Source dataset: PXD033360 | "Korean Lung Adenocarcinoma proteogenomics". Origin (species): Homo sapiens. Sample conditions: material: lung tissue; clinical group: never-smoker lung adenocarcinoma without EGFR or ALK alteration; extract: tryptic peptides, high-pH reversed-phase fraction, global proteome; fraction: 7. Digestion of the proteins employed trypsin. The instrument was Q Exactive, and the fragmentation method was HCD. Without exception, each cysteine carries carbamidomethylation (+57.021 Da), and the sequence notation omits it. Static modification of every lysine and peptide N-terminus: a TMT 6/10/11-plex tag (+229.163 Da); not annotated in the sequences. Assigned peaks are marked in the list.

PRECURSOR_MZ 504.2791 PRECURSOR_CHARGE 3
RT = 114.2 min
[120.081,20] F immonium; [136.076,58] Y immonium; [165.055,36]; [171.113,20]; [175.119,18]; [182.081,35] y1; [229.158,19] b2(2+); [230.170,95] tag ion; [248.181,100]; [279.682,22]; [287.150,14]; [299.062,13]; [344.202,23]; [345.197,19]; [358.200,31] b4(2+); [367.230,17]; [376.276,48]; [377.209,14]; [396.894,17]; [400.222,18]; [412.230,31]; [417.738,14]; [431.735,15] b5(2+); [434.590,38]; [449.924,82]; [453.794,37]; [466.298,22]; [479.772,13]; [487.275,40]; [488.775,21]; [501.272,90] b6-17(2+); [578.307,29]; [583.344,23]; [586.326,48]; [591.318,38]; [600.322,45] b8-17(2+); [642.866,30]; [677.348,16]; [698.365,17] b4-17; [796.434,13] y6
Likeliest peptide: AREEFRPTIY
Reliability: 55%